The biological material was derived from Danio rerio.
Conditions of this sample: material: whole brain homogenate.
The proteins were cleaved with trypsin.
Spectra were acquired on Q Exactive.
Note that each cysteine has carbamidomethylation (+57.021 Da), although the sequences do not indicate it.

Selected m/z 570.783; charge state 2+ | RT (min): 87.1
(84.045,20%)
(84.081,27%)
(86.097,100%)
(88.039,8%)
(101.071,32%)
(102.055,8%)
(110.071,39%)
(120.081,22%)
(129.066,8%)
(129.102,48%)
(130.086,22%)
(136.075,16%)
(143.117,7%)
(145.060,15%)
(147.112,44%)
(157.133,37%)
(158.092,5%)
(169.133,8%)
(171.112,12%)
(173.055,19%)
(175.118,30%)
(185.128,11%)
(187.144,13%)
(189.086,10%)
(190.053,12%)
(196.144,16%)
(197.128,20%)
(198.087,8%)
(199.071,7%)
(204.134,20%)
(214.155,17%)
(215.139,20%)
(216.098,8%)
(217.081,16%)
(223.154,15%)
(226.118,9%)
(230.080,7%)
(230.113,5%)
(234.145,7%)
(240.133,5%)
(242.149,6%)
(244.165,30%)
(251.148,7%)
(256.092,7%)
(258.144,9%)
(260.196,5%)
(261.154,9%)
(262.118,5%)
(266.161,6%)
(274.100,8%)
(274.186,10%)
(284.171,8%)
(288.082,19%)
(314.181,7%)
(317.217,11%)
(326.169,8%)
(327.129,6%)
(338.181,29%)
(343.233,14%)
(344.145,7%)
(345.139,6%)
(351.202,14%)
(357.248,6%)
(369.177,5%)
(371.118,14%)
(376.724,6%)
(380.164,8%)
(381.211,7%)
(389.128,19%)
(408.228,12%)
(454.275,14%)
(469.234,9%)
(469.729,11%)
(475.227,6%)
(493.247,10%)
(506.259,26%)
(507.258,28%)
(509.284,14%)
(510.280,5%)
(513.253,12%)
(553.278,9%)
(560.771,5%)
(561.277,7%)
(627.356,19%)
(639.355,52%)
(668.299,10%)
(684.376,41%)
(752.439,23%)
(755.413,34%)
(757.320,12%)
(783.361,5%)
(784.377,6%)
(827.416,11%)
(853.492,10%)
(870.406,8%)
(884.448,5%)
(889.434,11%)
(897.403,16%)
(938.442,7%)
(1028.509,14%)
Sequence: DGDTLGQHGIK
Est. probability: 90%
Modified residues: none | Calculated monoisotopic mass: 1139.5571 Da | Matched intensity: 38% | From protein: Ubiquilin-4 (ubqln4, Q4G000) | Residues: 76-86 | Species: Danio rerio | Measured neutral mass: 1139.551 Da | Order not fixed by the main ion series: D1-G2, G6-Q7
Peak assignments: 84.045 = immonium Q-NH3 | 84.081 = immonium K-NH3 | 86.097 = immonium L/I | 88.039 = a1 | 101.071 = immonium Q | 110.071 = immonium H | 129.102 = y1-H2O | 130.086 = y1-NH3 | 145.060 = a2 | 147.112 = y1 | 173.055 = b2 | 256.092 = int. GDT-H2O | 260.196 = y2 | 274.100 = int. GDT | 288.082 = b3 | 317.217 = y3 | 371.118 = b4-H2O | 376.724 = y7++ | 380.164 = int. GQHG | 389.128 = b4 | 454.275 = y4 | 639.355 = y6 | 752.439 = y7 | 853.492 = y8